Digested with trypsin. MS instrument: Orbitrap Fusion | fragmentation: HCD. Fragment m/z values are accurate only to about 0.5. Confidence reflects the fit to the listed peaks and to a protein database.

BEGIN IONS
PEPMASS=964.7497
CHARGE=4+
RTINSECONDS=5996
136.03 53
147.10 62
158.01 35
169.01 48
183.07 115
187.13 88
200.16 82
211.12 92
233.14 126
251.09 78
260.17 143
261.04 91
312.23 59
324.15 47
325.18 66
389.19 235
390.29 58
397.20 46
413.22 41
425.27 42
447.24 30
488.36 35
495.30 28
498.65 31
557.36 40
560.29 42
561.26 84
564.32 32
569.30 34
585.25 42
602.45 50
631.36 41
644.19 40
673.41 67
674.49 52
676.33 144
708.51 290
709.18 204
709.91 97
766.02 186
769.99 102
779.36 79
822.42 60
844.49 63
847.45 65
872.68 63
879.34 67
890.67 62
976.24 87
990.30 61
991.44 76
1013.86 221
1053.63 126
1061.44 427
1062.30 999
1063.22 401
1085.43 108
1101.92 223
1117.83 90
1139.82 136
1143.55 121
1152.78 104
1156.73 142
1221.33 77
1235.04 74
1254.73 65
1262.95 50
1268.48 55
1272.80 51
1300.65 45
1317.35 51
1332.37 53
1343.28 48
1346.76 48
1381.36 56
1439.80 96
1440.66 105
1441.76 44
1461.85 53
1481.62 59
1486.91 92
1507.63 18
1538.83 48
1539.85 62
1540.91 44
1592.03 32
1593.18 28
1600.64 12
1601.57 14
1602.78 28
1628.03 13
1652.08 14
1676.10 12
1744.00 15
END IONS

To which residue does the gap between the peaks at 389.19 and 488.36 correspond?
The difference is 99.17, which corresponds to valine (V), residue mass 99.07.

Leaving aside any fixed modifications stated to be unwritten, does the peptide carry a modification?
No, none to report.

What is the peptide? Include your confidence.
IFQVNAPINCVCLHPNQAELIVGDQSGAIHIWDLK
Estimated confidence: 0.98

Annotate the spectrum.
147.10 → y1
233.14 → a2
260.17 → y2
389.19 → b3
390.29 → b3 isotope
488.36 → b4
561.26 → y4
585.25 → b5-NH3
602.45 → b5
673.41 → b6
708.51 → b13++
769.99 → y14++
1061.44 → b30+++
1062.30 → y29+++
1139.82 → y10
1143.55 → y21-H2O++
1152.78 → y21++
1156.73 → y32+++
1221.33 → y22++
1439.80 → y13
1440.66 → y13 isotope
1538.83 → y14

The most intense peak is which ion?
The signal at m/z 1062.30 corresponds to y29+++, namely the last 29 residues (PINCVCLHPNQAELIVGDQSGAIHIWDLK), charge 3+.

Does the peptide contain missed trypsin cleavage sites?
Zero missed sites.

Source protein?
Target of rapamycin complex subunit LST8 (Mlst8, Q9DCJ1), residues 124 to 158.

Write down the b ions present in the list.
b3, b4, b5, b6, b13 and b30.